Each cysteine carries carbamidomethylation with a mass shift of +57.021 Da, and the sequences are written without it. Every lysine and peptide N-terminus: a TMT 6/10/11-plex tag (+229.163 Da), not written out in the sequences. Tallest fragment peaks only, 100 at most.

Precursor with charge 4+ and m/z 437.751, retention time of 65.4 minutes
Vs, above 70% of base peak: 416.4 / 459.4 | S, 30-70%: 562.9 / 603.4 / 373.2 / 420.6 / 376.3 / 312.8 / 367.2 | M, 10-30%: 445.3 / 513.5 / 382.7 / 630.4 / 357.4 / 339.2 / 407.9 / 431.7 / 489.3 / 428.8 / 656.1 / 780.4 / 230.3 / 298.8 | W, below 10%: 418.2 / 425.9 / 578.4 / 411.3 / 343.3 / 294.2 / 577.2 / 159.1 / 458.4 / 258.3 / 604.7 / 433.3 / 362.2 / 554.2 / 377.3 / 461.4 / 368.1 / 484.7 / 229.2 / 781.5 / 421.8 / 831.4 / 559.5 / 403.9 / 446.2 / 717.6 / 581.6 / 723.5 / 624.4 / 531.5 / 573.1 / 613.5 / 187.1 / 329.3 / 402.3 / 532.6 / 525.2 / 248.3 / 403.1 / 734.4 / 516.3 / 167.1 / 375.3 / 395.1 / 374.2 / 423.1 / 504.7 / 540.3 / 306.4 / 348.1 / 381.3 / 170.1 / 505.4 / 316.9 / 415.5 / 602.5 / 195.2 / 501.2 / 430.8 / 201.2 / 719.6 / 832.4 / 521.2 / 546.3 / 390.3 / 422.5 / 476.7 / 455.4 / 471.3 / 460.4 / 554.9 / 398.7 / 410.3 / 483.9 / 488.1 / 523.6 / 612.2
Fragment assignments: {"y1": 376.3, "y2": 489.3, "y3": 603.4, "y4": 734.4, "y5": 831.4, "y5^2": 416.4, "y7^2": 513.5, "y8^2": 562.9, "y9^2": 656.1, "b1": 367.2, "b3": 624.4, "b3^2": 312.8, "b4": 723.5, "b5": 780.4, "b6^2": 459.4, "b9^2": 630.4, "b9^3": 420.6, "a2": 410.3, "a1 or b7^3": 339.2, "imm W": 159.1, "b1 iso1": 368.1, "y1 iso1": 377.3, "b5 iso1": 781.5, "y5 iso1": 832.4}
Putative IDs:
  HAWVGHPMNLK - 99%
Formula: C75[13C]8H128N20[15N]2O17S | Calculated mass: 1746.9758 Da | Explained intensity: 55% | Bond coverage: 10 of 10 | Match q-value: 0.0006 | Precursor neutral mass: 1746.975 Da | Order not shown by the fragments: none

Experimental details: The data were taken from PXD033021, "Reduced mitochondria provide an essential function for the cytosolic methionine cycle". Material from Paratrimastix pyriformis was analysed. Sample conditions: material: cells; tmt channels: differential centrifugation subcellular fractions (LOPIT). Proteins were digested with trypsin. MS instrument: Orbitrap Fusion | fragmentation: CID. Fragment masses are of low resolution, good to about 0.5 m/z.